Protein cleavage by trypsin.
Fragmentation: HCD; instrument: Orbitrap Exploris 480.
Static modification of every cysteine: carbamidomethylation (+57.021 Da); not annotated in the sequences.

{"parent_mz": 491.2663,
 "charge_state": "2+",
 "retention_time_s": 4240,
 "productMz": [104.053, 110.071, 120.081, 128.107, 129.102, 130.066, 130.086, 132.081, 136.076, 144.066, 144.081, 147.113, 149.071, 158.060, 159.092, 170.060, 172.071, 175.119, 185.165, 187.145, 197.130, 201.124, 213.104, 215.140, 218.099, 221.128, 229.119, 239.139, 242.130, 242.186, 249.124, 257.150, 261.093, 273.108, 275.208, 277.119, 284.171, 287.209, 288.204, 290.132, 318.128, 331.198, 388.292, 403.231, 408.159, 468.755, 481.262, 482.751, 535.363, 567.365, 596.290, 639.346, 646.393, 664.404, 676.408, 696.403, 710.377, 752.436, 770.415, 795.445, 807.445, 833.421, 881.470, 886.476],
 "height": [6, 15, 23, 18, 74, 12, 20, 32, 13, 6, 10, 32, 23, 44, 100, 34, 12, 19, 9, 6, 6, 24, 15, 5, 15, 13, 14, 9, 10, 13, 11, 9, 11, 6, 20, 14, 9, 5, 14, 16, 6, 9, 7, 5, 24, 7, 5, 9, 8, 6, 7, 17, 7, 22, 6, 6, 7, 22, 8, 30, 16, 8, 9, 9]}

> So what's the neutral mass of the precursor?
Neutral mass = 2 × (m/z − 1.00728) = 980.518 Da.

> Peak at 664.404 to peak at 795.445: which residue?
The two peaks differ by 131.041; this matches methionine (M), residue mass 131.040.

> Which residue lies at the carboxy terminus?
Residue: lysine (K).

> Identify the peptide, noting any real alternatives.
WMEFLKK
Confidence: high

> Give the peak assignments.
159.092 -> Imm-W | 129.102 -> y1-H2O+ | 147.113 -> y1+ | 795.445 -> y6+ | 408.159 -> internal-MEF | 120.081 -> Imm-F | 664.404 -> y5+ | 275.208 -> y2+ | 130.086 -> y1-NH3+ | 290.132 -> a2+ | 482.751 -> p-NH3++ | 535.363 -> y4+ | 646.393 -> y5-H2O+ | 388.292 -> y3+ | 318.128 -> b2+ | 104.053 -> Imm-M

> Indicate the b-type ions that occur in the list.
b2.

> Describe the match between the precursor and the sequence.
The m/z calculates to 491.2650, so the error is +2.7 ppm.